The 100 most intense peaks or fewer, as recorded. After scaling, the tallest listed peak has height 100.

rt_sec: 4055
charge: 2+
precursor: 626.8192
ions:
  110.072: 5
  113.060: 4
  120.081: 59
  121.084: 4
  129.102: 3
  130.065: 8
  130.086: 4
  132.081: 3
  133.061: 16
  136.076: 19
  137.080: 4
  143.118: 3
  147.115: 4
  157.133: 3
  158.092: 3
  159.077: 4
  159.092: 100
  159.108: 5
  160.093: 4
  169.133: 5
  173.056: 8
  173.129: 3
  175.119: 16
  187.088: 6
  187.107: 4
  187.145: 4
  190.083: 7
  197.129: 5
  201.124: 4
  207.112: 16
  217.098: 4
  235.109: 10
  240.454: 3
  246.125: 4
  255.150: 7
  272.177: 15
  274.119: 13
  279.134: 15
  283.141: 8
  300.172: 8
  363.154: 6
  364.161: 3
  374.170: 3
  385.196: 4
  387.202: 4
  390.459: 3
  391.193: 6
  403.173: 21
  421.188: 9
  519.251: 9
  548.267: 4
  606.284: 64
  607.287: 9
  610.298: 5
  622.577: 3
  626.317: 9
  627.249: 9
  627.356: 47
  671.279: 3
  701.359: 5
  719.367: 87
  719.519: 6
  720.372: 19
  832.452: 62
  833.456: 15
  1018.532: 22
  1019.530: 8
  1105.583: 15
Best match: FSWLLSQSER, probability 0.99
PTMs: none | Error: -0.7 ppm | Matched intensity: 69% | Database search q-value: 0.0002 | From protein: Protein FAM151A (FAM151A, Q8WW52) | Protein's organism: Homo sapiens | Termini: one end was not made by the enzyme | Order taken from the database: F1-S2, S8-E9
Interpreted peaks: y1 at 175.119, y3 at 391.193, y4 at 519.251, y5 at 606.284, y6 at 719.367, y7 at 832.452, y8 at 1018.532, b2 at 235.109, b3 at 421.188, y1-NH3 at 158.092, y3-NH3 at 374.170, y6-H2O at 701.359, b2-H2O at 217.098, b3-H2O at 403.173, a2 at 207.112, LS-CO internal at 173.129, LS internal at 201.124, SW-CO internal at 246.125, WL-CO internal at 272.177, SW internal at 274.119, WL internal at 300.172, SWL internal at 387.202, imm(F) at 120.081, imm(W) at 159.092, imm(F)+i at 121.084, imm(W)+i at 160.093, y5+i at 607.287, y6+i at 720.372, y7+i at 833.456, y8+i at 1019.530

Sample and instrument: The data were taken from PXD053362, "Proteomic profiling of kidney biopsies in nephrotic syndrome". Species sampled: Homo sapiens. Kidney biopsies from children and adults with idiopathic nephrotic syndrome, classified as minimal change disease or focal segmental glomerulosclerosis across three age groups, were laser-microdissected into glomeruli and tubulointerstitium and analysed by label-free proteomics. The aim was to find proteomic patterns related to histological pattern and age. Experimental condition: material: laser-microdissected kidney biopsy tissue (FFPE); clinical group: idiopathic nephrotic syndrome. Protease used: trypsin. Instrument and fragmentation method: Orbitrap Exploris 480, HCD.